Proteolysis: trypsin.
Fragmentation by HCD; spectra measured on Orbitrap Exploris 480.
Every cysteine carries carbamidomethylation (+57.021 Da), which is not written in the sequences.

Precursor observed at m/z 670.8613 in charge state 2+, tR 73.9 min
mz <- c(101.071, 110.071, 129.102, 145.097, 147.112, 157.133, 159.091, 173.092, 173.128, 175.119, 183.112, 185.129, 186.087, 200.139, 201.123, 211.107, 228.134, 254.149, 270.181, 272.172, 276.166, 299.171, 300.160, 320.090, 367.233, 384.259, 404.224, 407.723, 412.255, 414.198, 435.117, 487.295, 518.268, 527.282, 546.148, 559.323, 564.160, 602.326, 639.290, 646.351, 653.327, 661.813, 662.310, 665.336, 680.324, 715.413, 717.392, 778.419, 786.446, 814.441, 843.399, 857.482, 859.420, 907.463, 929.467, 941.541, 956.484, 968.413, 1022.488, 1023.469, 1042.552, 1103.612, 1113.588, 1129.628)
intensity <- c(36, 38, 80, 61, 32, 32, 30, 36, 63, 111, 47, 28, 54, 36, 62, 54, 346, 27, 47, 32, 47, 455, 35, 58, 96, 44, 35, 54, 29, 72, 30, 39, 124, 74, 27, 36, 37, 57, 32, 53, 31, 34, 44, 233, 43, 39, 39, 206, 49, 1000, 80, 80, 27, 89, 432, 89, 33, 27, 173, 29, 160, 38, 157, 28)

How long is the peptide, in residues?
Its length is 13 residues.

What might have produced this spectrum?
LNALDPASGEVVR (prob. 0.99)

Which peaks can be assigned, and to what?
157.133 (int(AL-CO)), 175.119 (y(1)), 185.129 (int(AL)), 186.087 (int(NA)), 200.139 (a(2)), 211.107 (b(2)-NH3), 228.134 (b(2)), 299.171 (b(3)), 384.259 (a(4)), 407.723 (y(8)++), 412.255 (b(4)), 414.198 (int(NALD)), 527.282 (b(5)), 559.323 (y(5)), 646.351 (y(6)), 717.392 (y(7)), 814.441 (y(8)), 929.467 (y(9)), 1042.552 (y(10)), 1113.588 (y(11))
Another precursor seems to contribute: DGM[Oxidation]DELFNQTR, 2+, precursor 671.29. Ions: 276.166 (y(2)), 320.090 (b(3)), 404.224 (y(3)), 435.117 (b(4)), 518.268 (y(4)), 564.160 (b(5)), 665.336 (y(5)), 778.419 (y(6)), 907.463 (y(7)), 1022.488 (y(8))